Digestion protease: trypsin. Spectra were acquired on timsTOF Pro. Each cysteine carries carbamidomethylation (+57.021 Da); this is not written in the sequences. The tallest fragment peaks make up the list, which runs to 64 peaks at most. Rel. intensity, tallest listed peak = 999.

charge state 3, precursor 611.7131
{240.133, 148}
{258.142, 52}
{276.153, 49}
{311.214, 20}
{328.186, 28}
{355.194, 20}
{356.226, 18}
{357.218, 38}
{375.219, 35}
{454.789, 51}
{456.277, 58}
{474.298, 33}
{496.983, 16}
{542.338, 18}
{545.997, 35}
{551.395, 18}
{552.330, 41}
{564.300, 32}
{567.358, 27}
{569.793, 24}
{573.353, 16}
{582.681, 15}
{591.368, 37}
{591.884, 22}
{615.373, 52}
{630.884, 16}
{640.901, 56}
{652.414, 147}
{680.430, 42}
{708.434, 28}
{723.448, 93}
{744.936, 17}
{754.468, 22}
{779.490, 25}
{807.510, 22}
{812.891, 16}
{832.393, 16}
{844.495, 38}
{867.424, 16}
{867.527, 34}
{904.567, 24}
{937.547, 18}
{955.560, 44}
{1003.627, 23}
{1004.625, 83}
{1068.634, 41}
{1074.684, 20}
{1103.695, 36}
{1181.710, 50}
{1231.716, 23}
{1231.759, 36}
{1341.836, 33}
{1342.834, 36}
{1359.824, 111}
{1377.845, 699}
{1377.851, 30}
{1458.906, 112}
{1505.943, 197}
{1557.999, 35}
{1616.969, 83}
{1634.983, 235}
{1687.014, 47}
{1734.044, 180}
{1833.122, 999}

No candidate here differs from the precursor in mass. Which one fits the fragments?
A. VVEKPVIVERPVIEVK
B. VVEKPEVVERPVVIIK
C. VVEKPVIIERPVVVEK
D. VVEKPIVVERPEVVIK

Candidate C: VVEKPVIIERPVVVEK. How many b and y ions match? 15 for A, 9 for B, 24 for C and 10 for D.

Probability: 99%
Fragment assignments: p at 1833.12, y12 at 1377.85, y14 at 1634.98, y13 at 1505.94, y15 at 1734.04, b6 at 652.41, b13 at 1458.91, b12 at 1359.82, y14-H2O at 1616.97, b4 at 456.28, y11(2+) at 640.90, y2-H2O at 258.14, y10 at 1181.71, y2 at 276.15, b15 at 1687.01, y8 at 955.56, b12(2+) at 680.43, y9 at 1068.63, y3-H2O at 357.22, y10(2+) at 591.37, b12-NH3 at 1342.83, b14 at 1558.00, y3 at 375.22, y15(2+) at 867.53, y4 at 474.30, b12-H2O at 1341.84, b3 at 328.19, int PVIIER at 708.43, b14(2+) at 779.49, y8-H2O at 937.55, y5 at 573.35, b11(2+) at 630.88